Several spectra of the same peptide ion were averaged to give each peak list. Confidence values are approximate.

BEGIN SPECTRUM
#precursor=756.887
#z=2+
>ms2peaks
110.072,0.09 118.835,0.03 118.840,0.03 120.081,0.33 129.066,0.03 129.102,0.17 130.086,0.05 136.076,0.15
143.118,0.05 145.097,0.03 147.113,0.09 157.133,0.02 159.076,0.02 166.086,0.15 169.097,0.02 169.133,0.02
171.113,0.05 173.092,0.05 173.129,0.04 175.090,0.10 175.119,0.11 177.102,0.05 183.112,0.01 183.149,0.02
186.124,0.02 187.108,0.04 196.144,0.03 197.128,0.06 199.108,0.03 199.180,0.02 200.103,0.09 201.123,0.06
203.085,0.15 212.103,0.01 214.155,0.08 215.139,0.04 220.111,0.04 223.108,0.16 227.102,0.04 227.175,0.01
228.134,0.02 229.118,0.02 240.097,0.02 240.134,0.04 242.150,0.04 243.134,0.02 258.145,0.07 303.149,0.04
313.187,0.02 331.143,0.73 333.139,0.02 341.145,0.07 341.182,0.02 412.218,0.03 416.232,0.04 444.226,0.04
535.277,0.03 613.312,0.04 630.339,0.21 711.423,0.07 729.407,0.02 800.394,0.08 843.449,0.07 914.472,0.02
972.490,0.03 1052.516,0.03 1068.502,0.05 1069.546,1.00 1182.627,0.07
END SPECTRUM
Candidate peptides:
1. MAQIPENVPMNLR, very strong, 99%
Calculated mass: 1511.7589 Da
From protein: Uncharacterized protein YbjD (ybjD, P75828)
Protein's organism: Escherichia coli
Assignments: 169.13 [VP-CO internal], 175.09 [a2], 175.12 [y1], 197.13 [VP internal], 199.11 [PE-CO internal], 200.10 [AQ internal], 203.09 [b2], 214.16 [QI-CO internal], 227.10 [PE internal], 228.13 [NL internal], 242.15 [QI internal], 303.15 [a3], 313.19 [AQI internal], 331.14 [b3], 341.15 [PEN internal], 416.23 [a4], 444.23 [b4], 535.28 [y9^2], 613.31 [y5-NH3], 630.34 [y5], 729.41 [y6], 843.45 [y7], 972.49 [y8], 1052.52 [y9-NH3], 1069.55 [y9], 1182.63 [y10]

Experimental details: Sample: Escherichia coli. Spectra were acquired by HCD fragmentation.